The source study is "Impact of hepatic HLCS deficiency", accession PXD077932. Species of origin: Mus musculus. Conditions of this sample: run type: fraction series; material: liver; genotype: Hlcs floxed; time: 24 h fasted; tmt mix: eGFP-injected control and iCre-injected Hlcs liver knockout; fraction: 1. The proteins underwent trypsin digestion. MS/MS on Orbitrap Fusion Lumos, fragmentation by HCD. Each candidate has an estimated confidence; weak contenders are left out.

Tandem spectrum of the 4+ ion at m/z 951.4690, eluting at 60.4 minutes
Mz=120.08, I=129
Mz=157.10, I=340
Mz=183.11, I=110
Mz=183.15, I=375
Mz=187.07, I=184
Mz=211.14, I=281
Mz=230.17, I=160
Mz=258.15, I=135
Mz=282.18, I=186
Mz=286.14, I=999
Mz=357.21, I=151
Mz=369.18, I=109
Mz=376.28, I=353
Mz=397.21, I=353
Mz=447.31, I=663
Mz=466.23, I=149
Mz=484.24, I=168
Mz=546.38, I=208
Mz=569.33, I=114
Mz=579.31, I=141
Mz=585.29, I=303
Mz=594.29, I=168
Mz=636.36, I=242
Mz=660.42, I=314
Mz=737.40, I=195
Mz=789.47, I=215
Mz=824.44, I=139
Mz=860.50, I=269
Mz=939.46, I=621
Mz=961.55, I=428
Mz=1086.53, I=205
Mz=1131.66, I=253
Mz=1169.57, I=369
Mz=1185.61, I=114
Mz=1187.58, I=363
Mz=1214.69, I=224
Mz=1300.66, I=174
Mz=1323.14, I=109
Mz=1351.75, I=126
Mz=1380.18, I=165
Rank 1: VGEVPLADSILC[Carbamidomethyl]DGLTDAFHNYHM[Oxidation]GITAENVAK[TMT6plex]
Chance of being right: 0.85
Runners-up: something unlisted (0.15)
PTMs: carbamidomethylation on C12, oxidation on M24 and a TMT 6/10/11-plex tag on K33
Mass error: -2.0 ppm
Explained intensity: 62%
Protein: Acetyl-Coenzyme A acetyltransferase 3 (Acat3, Q80X81)
Residues whose order the peaks leave open: V1-G2, V4-M24, G25-I26
Peaks accounted for: b3+ 286.14 | y2+ 447.31 | y7+ 961.55 | internal PL-CO 183.15 | y1+ 376.28 | internal PLAD 397.21 | b2+ 157.10 | y4+ 660.42 | internal PL 211.14 | y6+ 860.50 | y9+ 1131.66 | y10-CH4SO+ 1214.69 | y5+ 789.47 | y3+ 546.38 | internal PLA 282.18 | internal GE 187.07 | internal PLADS 484.24 | cleaved tag 230.17 | a3+ 258.15 | Imm-F 120.08 | y11-CH4SO+ 1351.75